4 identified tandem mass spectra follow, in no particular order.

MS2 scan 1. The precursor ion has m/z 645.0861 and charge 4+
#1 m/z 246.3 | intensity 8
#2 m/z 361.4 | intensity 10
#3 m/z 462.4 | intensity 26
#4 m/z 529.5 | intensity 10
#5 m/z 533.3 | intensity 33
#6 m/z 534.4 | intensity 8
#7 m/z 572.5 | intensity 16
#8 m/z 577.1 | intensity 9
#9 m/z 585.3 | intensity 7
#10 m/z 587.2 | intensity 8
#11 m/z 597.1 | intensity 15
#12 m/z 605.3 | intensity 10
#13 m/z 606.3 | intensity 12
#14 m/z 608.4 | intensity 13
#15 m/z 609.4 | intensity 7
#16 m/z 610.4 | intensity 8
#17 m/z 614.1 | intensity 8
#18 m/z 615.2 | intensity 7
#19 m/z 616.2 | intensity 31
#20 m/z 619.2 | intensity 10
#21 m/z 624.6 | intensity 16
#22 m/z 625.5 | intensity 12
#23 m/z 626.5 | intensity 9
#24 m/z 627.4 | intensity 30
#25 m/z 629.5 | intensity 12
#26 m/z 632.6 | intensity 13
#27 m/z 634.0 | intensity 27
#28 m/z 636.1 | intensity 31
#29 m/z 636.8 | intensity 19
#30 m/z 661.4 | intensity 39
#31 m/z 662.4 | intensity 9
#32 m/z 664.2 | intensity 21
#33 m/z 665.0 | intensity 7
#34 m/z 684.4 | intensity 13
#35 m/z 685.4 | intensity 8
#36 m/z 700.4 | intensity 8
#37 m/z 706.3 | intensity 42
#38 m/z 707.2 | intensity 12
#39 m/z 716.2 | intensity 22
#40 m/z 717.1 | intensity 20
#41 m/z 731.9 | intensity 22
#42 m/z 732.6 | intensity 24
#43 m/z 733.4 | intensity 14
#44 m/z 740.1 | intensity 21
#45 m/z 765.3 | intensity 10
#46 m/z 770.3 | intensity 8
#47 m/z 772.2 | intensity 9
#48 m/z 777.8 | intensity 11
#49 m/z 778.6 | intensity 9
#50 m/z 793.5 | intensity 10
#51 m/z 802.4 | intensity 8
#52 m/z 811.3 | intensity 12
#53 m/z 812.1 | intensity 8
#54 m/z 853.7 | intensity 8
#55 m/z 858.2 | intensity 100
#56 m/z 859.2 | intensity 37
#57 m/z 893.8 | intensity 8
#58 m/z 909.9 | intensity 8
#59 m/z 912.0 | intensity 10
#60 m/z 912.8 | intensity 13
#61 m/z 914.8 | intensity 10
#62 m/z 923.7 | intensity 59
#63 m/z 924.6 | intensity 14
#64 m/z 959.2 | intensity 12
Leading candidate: EKDVVALPILHDTPGEMAQATDVK (very strong, 99%)
Peak identities:
#1 m/z 246.3 | intensity 8 | ann y2
#2 m/z 361.4 | intensity 10 | ann y3
#3 m/z 462.4 | intensity 26 | ann y4
#4 m/z 529.5 | intensity 10 | ann unknown
#5 m/z 533.3 | intensity 33 | ann y5
#6 m/z 534.4 | intensity 8 | ann y5+i
#7 m/z 572.5 | intensity 16 | ann unknown
#8 m/z 577.1 | intensity 9 | ann unknown
#9 m/z 585.3 | intensity 7 | ann unknown
#10 m/z 587.2 | intensity 8 | ann unknown
#11 m/z 597.1 | intensity 15 | ann unknown
#12 m/z 605.3 | intensity 10 | ann unknown
#13 m/z 606.3 | intensity 12 | ann unknown
#14 m/z 608.4 | intensity 13 | ann unknown
#15 m/z 609.4 | intensity 7 | ann unknown
#16 m/z 610.4 | intensity 8 | ann unknown
#17 m/z 614.1 | intensity 8 | ann unknown
#18 m/z 615.2 | intensity 7 | ann unknown
#19 m/z 616.2 | intensity 31 | ann unknown
#20 m/z 619.2 | intensity 10 | ann unknown
#21 m/z 624.6 | intensity 16 | ann y12²⁺ or b6-H2O
#22 m/z 625.5 | intensity 12 | ann unknown
#23 m/z 626.5 | intensity 9 | ann unknown
#24 m/z 627.4 | intensity 30 | ann unknown
#25 m/z 629.5 | intensity 12 | ann unknown
#26 m/z 632.6 | intensity 13 | ann unknown
#27 m/z 634.0 | intensity 27 | ann unknown
#28 m/z 636.1 | intensity 31 | ann unknown
#29 m/z 636.8 | intensity 19 | ann unknown
#30 m/z 661.4 | intensity 39 | ann y6
#31 m/z 662.4 | intensity 9 | ann y6+i
#32 m/z 664.2 | intensity 21 | ann unknown
#33 m/z 665.0 | intensity 7 | ann unknown
#34 m/z 684.4 | intensity 13 | ann unknown
#35 m/z 685.4 | intensity 8 | ann unknown
#36 m/z 700.4 | intensity 8 | ann unknown
#37 m/z 706.3 | intensity 42 | ann b20³⁺
#38 m/z 707.2 | intensity 12 | ann unknown
#39 m/z 716.2 | intensity 22 | ann unknown
#40 m/z 717.1 | intensity 20 | ann unknown
#41 m/z 731.9 | intensity 22 | ann unknown
#42 m/z 732.6 | intensity 24 | ann y7
#43 m/z 733.4 | intensity 14 | ann y7+i
#44 m/z 740.1 | intensity 21 | ann unknown
#45 m/z 765.3 | intensity 10 | ann b14²⁺
#46 m/z 770.3 | intensity 8 | ann unknown
#47 m/z 772.2 | intensity 9 | ann unknown
#48 m/z 777.8 | intensity 11 | ann unknown
#49 m/z 778.6 | intensity 9 | ann unknown
#50 m/z 793.5 | intensity 10 | ann b15²⁺
#51 m/z 802.4 | intensity 8 | ann unknown
#52 m/z 811.3 | intensity 12 | ann unknown
#53 m/z 812.1 | intensity 8 | ann unknown
#54 m/z 853.7 | intensity 8 | ann unknown
#55 m/z 858.2 | intensity 100 | ann b16²⁺
#56 m/z 859.2 | intensity 37 | ann unknown
#57 m/z 893.8 | intensity 8 | ann unknown
#58 m/z 909.9 | intensity 8 | ann unknown
#59 m/z 912.0 | intensity 10 | ann y17²⁺
#60 m/z 912.8 | intensity 13 | ann unknown
#61 m/z 914.8 | intensity 10 | ann b17-H2O²⁺
#62 m/z 923.7 | intensity 59 | ann b17²⁺
#63 m/z 924.6 | intensity 14 | ann unknown
#64 m/z 959.2 | intensity 12 | ann b18²⁺

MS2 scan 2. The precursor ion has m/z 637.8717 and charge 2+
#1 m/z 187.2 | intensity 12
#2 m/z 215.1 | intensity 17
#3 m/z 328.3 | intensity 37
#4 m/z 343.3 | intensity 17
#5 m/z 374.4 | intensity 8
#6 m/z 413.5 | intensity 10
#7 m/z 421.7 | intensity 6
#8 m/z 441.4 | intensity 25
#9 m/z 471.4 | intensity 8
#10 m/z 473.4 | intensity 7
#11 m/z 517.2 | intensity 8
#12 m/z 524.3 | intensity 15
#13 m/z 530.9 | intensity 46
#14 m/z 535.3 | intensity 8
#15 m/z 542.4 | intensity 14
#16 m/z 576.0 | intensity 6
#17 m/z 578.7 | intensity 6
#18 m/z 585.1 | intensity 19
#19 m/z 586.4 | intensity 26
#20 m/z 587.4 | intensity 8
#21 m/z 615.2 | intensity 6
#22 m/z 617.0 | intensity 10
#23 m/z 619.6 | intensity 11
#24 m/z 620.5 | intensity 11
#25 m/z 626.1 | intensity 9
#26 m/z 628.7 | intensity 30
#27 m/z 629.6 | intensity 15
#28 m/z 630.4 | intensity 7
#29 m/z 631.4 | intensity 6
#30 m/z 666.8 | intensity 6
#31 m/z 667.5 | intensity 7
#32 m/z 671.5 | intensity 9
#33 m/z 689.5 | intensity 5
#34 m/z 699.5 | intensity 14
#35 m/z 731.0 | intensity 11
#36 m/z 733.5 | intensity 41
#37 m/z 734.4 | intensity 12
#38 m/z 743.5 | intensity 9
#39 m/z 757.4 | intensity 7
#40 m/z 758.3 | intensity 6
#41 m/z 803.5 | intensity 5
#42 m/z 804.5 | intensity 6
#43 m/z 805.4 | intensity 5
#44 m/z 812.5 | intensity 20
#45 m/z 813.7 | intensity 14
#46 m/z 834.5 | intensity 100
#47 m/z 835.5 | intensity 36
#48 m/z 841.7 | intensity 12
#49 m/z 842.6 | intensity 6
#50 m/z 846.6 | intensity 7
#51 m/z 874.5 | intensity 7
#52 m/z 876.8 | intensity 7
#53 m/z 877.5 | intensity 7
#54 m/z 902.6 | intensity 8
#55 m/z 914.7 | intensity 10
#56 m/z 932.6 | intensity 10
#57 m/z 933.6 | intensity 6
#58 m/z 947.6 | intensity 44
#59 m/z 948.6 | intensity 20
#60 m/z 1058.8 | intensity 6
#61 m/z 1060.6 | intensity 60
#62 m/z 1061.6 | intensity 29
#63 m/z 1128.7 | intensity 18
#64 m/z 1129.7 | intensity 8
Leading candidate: TILITFDQPVK (very strong, 99%)
Peak identities:
#1 m/z 187.2 | intensity 12 | ann a2
#2 m/z 215.1 | intensity 17 | ann b2
#3 m/z 328.3 | intensity 37 | ann b3
#4 m/z 343.3 | intensity 17 | ann y3
#5 m/z 374.4 | intensity 8 | ann unknown
#6 m/z 413.5 | intensity 10 | ann a4
#7 m/z 421.7 | intensity 6 | ann unknown
#8 m/z 441.4 | intensity 25 | ann b4
#9 m/z 471.4 | intensity 8 | ann y4
#10 m/z 473.4 | intensity 7 | ann unknown
#11 m/z 517.2 | intensity 8 | ann unknown
#12 m/z 524.3 | intensity 15 | ann b5-H2O
#13 m/z 530.9 | intensity 46 | ann y9²⁺
#14 m/z 535.3 | intensity 8 | ann unknown
#15 m/z 542.4 | intensity 14 | ann b5
#16 m/z 576.0 | intensity 6 | ann unknown
#17 m/z 578.7 | intensity 6 | ann unknown
#18 m/z 585.1 | intensity 19 | ann unknown
#19 m/z 586.4 | intensity 26 | ann y5
#20 m/z 587.4 | intensity 8 | ann y5+i
#21 m/z 615.2 | intensity 6 | ann unknown
#22 m/z 617.0 | intensity 10 | ann unknown
#23 m/z 619.6 | intensity 11 | ann unknown
#24 m/z 620.5 | intensity 11 | ann unknown
#25 m/z 626.1 | intensity 9 | ann unknown
#26 m/z 628.7 | intensity 30 | ann parent-H2O²⁺
#27 m/z 629.6 | intensity 15 | ann unknown
#28 m/z 630.4 | intensity 7 | ann unknown
#29 m/z 631.4 | intensity 6 | ann unknown
#30 m/z 666.8 | intensity 6 | ann unknown
#31 m/z 667.5 | intensity 7 | ann unknown
#32 m/z 671.5 | intensity 9 | ann b6-H2O
#33 m/z 689.5 | intensity 5 | ann b6
#34 m/z 699.5 | intensity 14 | ann unknown
#35 m/z 731.0 | intensity 11 | ann unknown
#36 m/z 733.5 | intensity 41 | ann y6
#37 m/z 734.4 | intensity 12 | ann y6+i
#38 m/z 743.5 | intensity 9 | ann unknown
#39 m/z 757.4 | intensity 7 | ann unknown
#40 m/z 758.3 | intensity 6 | ann unknown
#41 m/z 803.5 | intensity 5 | ann unknown
#42 m/z 804.5 | intensity 6 | ann b7
#43 m/z 805.4 | intensity 5 | ann unknown
#44 m/z 812.5 | intensity 20 | ann unknown
#45 m/z 813.7 | intensity 14 | ann unknown
#46 m/z 834.5 | intensity 100 | ann y7
#47 m/z 835.5 | intensity 36 | ann y7+i
#48 m/z 841.7 | intensity 12 | ann unknown
#49 m/z 842.6 | intensity 6 | ann unknown
#50 m/z 846.6 | intensity 7 | ann unknown
#51 m/z 874.5 | intensity 7 | ann unknown
#52 m/z 876.8 | intensity 7 | ann unknown
#53 m/z 877.5 | intensity 7 | ann unknown
#54 m/z 902.6 | intensity 8 | ann unknown
#55 m/z 914.7 | intensity 10 | ann unknown
#56 m/z 932.6 | intensity 10 | ann b8
#57 m/z 933.6 | intensity 6 | ann b8+i
#58 m/z 947.6 | intensity 44 | ann y8
#59 m/z 948.6 | intensity 20 | ann y8+i
#60 m/z 1058.8 | intensity 6 | ann unknown
#61 m/z 1060.6 | intensity 60 | ann y9
#62 m/z 1061.6 | intensity 29 | ann y9+i
#63 m/z 1128.7 | intensity 18 | ann b10
#64 m/z 1129.7 | intensity 8 | ann b10+i

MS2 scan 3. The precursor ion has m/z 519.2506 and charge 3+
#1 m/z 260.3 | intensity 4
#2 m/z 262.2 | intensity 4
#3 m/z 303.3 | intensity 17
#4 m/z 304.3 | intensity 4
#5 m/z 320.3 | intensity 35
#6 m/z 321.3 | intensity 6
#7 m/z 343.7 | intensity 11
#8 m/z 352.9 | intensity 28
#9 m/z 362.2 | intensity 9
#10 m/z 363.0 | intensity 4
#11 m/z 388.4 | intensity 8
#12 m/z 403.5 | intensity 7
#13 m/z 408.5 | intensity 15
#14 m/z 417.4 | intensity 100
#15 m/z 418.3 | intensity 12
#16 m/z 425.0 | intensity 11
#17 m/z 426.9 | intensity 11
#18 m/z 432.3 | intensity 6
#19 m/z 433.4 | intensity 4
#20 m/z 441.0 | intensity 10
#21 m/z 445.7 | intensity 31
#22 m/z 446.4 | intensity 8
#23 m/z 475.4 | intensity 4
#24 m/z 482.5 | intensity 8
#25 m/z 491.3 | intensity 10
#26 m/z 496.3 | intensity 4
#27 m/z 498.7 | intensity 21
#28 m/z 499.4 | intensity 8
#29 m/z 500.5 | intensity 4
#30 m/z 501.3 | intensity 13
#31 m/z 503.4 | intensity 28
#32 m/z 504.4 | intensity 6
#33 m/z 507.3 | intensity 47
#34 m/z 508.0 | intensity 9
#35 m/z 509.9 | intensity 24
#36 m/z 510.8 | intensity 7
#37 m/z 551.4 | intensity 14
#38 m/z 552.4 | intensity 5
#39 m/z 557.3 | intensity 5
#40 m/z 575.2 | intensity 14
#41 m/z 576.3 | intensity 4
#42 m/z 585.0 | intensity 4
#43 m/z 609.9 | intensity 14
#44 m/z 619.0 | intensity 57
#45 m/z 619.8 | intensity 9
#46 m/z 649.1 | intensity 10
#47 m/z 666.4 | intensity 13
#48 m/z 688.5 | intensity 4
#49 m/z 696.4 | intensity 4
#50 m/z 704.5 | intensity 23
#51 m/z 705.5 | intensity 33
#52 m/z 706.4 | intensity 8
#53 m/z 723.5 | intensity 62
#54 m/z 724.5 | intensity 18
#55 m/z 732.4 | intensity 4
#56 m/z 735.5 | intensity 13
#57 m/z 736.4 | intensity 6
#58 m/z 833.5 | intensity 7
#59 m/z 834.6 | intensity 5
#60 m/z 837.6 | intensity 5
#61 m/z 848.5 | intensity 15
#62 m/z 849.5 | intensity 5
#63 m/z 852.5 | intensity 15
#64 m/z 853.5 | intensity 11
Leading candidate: YRPGTEEGDYQIK (very strong, 99%)
Peak identities:
#1 m/z 260.3 | intensity 4 | ann y2
#2 m/z 262.2 | intensity 4 | ann unknown
#3 m/z 303.3 | intensity 17 | ann unknown
#4 m/z 304.3 | intensity 4 | ann unknown
#5 m/z 320.3 | intensity 35 | ann b2
#6 m/z 321.3 | intensity 6 | ann unknown
#7 m/z 343.7 | intensity 11 | ann b6-H2O²⁺
#8 m/z 352.9 | intensity 28 | ann b6²⁺
#9 m/z 362.2 | intensity 9 | ann y6²⁺
#10 m/z 363.0 | intensity 4 | ann unknown
#11 m/z 388.4 | intensity 8 | ann y3
#12 m/z 403.5 | intensity 7 | ann unknown
#13 m/z 408.5 | intensity 15 | ann b7-H2O²⁺
#14 m/z 417.4 | intensity 100 | ann b7²⁺
#15 m/z 418.3 | intensity 12 | ann unknown
#16 m/z 425.0 | intensity 11 | ann unknown
#17 m/z 426.9 | intensity 11 | ann y7²⁺
#18 m/z 432.3 | intensity 6 | ann unknown
#19 m/z 433.4 | intensity 4 | ann unknown
#20 m/z 441.0 | intensity 10 | ann unknown
#21 m/z 445.7 | intensity 31 | ann b8²⁺
#22 m/z 446.4 | intensity 8 | ann unknown
#23 m/z 475.4 | intensity 4 | ann unknown
#24 m/z 482.5 | intensity 8 | ann unknown
#25 m/z 491.3 | intensity 10 | ann y8²⁺
#26 m/z 496.3 | intensity 4 | ann unknown
#27 m/z 498.7 | intensity 21 | ann unknown
#28 m/z 499.4 | intensity 8 | ann unknown
#29 m/z 500.5 | intensity 4 | ann unknown
#30 m/z 501.3 | intensity 13 | ann unknown
#31 m/z 503.4 | intensity 28 | ann b9²⁺
#32 m/z 504.4 | intensity 6 | ann unknown
#33 m/z 507.3 | intensity 47 | ann unknown
#34 m/z 508.0 | intensity 9 | ann unknown
#35 m/z 509.9 | intensity 24 | ann unknown
#36 m/z 510.8 | intensity 7 | ann unknown
#37 m/z 551.4 | intensity 14 | ann y4
#38 m/z 552.4 | intensity 5 | ann y4+i
#39 m/z 557.3 | intensity 5 | ann unknown
#40 m/z 575.2 | intensity 14 | ann unknown
#41 m/z 576.3 | intensity 4 | ann unknown
#42 m/z 585.0 | intensity 4 | ann b10²⁺
#43 m/z 609.9 | intensity 14 | ann unknown
#44 m/z 619.0 | intensity 57 | ann y11²⁺
#45 m/z 619.8 | intensity 9 | ann unknown
#46 m/z 649.1 | intensity 10 | ann b11²⁺
#47 m/z 666.4 | intensity 13 | ann y5
#48 m/z 688.5 | intensity 4 | ann unknown
#49 m/z 696.4 | intensity 4 | ann unknown
#50 m/z 704.5 | intensity 23 | ann b6
#51 m/z 705.5 | intensity 33 | ann b12²⁺
#52 m/z 706.4 | intensity 8 | ann unknown
#53 m/z 723.5 | intensity 62 | ann y6
#54 m/z 724.5 | intensity 18 | ann y6+i
#55 m/z 732.4 | intensity 4 | ann unknown
#56 m/z 735.5 | intensity 13 | ann unknown
#57 m/z 736.4 | intensity 6 | ann unknown
#58 m/z 833.5 | intensity 7 | ann b7
#59 m/z 834.6 | intensity 5 | ann unknown
#60 m/z 837.6 | intensity 5 | ann unknown
#61 m/z 848.5 | intensity 15 | ann unknown
#62 m/z 849.5 | intensity 5 | ann unknown
#63 m/z 852.5 | intensity 15 | ann y7
#64 m/z 853.5 | intensity 11 | ann unknown

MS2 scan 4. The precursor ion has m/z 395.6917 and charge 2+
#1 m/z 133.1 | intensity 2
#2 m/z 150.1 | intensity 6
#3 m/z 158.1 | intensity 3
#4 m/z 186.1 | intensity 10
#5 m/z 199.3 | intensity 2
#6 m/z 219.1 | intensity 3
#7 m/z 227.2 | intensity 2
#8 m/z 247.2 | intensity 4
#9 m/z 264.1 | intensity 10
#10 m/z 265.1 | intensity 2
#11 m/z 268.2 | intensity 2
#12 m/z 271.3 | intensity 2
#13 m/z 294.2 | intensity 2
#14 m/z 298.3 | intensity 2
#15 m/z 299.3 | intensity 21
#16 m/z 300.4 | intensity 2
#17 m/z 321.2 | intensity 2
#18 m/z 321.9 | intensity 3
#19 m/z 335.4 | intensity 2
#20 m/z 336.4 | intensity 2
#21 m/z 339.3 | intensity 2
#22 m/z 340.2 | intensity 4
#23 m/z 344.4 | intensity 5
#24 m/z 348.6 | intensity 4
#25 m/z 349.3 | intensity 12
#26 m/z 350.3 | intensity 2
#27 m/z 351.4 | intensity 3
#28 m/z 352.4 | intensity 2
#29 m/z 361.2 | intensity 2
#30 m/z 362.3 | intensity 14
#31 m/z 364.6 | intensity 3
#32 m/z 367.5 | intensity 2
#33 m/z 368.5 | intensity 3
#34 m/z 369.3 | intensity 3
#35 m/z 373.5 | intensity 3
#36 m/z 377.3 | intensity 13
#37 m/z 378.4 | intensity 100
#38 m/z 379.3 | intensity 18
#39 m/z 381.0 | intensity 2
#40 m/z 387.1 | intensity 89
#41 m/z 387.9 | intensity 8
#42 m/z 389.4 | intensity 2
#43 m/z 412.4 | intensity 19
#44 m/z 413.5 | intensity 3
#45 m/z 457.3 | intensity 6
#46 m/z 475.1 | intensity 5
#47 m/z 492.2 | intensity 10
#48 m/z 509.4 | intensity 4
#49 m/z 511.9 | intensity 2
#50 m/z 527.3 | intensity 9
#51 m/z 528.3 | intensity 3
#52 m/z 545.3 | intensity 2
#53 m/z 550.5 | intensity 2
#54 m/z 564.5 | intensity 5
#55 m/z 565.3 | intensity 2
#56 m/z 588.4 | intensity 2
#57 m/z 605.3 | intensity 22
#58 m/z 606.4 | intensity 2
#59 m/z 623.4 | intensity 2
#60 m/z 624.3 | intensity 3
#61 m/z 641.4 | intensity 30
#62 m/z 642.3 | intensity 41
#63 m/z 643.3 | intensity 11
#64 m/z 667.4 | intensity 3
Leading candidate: NAILDNM (very strong, 99%)
Peak identities:
#1 m/z 133.1 | intensity 2 | ann unknown
#2 m/z 150.1 | intensity 6 | ann y1
#3 m/z 158.1 | intensity 3 | ann a2
#4 m/z 186.1 | intensity 10 | ann b2
#5 m/z 199.3 | intensity 2 | ann unknown
#6 m/z 219.1 | intensity 3 | ann unknown
#7 m/z 227.2 | intensity 2 | ann unknown
#8 m/z 247.2 | intensity 4 | ann y2-NH3
#9 m/z 264.1 | intensity 10 | ann y2
#10 m/z 265.1 | intensity 2 | ann unknown
#11 m/z 268.2 | intensity 2 | ann unknown
#12 m/z 271.3 | intensity 2 | ann a3
#13 m/z 294.2 | intensity 2 | ann unknown
#14 m/z 298.3 | intensity 2 | ann unknown
#15 m/z 299.3 | intensity 21 | ann b3
#16 m/z 300.4 | intensity 2 | ann unknown
#17 m/z 321.2 | intensity 2 | ann unknown
#18 m/z 321.9 | intensity 3 | ann unknown
#19 m/z 335.4 | intensity 2 | ann unknown
#20 m/z 336.4 | intensity 2 | ann unknown
#21 m/z 339.3 | intensity 2 | ann unknown
#22 m/z 340.2 | intensity 4 | ann unknown
#23 m/z 344.4 | intensity 5 | ann unknown
#24 m/z 348.6 | intensity 4 | ann unknown
#25 m/z 349.3 | intensity 12 | ann unknown
#26 m/z 350.3 | intensity 2 | ann unknown
#27 m/z 351.4 | intensity 3 | ann unknown
#28 m/z 352.4 | intensity 2 | ann unknown
#29 m/z 361.2 | intensity 2 | ann unknown
#30 m/z 362.3 | intensity 14 | ann unknown
#31 m/z 364.6 | intensity 3 | ann unknown
#32 m/z 367.5 | intensity 2 | ann unknown
#33 m/z 368.5 | intensity 3 | ann unknown
#34 m/z 369.3 | intensity 3 | ann unknown
#35 m/z 373.5 | intensity 3 | ann unknown
#36 m/z 377.3 | intensity 13 | ann unknown
#37 m/z 378.4 | intensity 100 | ann unknown
#38 m/z 379.3 | intensity 18 | ann unknown
#39 m/z 381.0 | intensity 2 | ann unknown
#40 m/z 387.1 | intensity 89 | ann parent-H2O²⁺
#41 m/z 387.9 | intensity 8 | ann unknown
#42 m/z 389.4 | intensity 2 | ann unknown
#43 m/z 412.4 | intensity 19 | ann b4
#44 m/z 413.5 | intensity 3 | ann b4+i
#45 m/z 457.3 | intensity 6 | ann unknown
#46 m/z 475.1 | intensity 5 | ann unknown
#47 m/z 492.2 | intensity 10 | ann y4
#48 m/z 509.4 | intensity 4 | ann b5-H2O
#49 m/z 511.9 | intensity 2 | ann unknown
#50 m/z 527.3 | intensity 9 | ann b5
#51 m/z 528.3 | intensity 3 | ann b5+i
#52 m/z 545.3 | intensity 2 | ann unknown
#53 m/z 550.5 | intensity 2 | ann unknown
#54 m/z 564.5 | intensity 5 | ann unknown
#55 m/z 565.3 | intensity 2 | ann unknown
#56 m/z 588.4 | intensity 2 | ann unknown
#57 m/z 605.3 | intensity 22 | ann y5
#58 m/z 606.4 | intensity 2 | ann y5+i
#59 m/z 623.4 | intensity 2 | ann b6-H2O
#60 m/z 624.3 | intensity 3 | ann b6-NH3
#61 m/z 641.4 | intensity 30 | ann b6
#62 m/z 642.3 | intensity 41 | ann unknown
#63 m/z 643.3 | intensity 11 | ann unknown
#64 m/z 667.4 | intensity 3 | ann unknown

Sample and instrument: Species in the dataset: Bathymodiolus thermophilus and Bathymodiolus azoricus. Experimental condition: material: gill tissue. Digestion of the proteins employed trypsin. The fragment scans are low resolution (about ±0.5 m/z).